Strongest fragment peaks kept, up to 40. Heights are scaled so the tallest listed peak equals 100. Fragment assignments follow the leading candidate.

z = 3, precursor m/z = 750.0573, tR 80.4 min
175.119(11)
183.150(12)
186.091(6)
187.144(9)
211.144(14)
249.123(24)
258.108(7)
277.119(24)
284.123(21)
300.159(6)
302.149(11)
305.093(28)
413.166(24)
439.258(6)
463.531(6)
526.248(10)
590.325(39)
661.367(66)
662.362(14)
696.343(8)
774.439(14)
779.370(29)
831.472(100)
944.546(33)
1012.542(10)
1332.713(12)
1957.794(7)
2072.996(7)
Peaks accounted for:
  175.119 y1
  183.150 int PL-CO
  211.144 int PL
  249.123 a2
  277.119 b2
  284.123 int PAD
  413.166 int PADE
  526.248 int PADEL
  590.325 y5
  661.367 y6
  774.439 y7
  779.370 b6
  831.472 y8
  944.546 y9
Peptide candidates: {"FEEPLYPADELLGIASTNLR": "good"}
Molecular formula: C102H158N24O33 | Calculated mass: 2247.1423 Da | Error: +3.4 ppm | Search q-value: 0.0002 | Source protein: methylcrotonoyl-CoA carboxylase (SMACR_05026, A0A8S9A7U3) | Organism: Sordaria macrospora | Measured neutral mass: 2247.150 Da | Stretches of unproven order: F1-E2, E3-Y6, P7-L11, S16-L19

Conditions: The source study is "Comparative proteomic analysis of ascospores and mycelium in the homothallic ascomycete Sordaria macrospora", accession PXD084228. The biological material was derived from Sordaria macrospora. Conditions of this sample: genotype: wild type; medium: SWG medium. Enzymatic digestion was performed using trypsin. Instrument and fragmentation method: Q Exactive HF, HCD.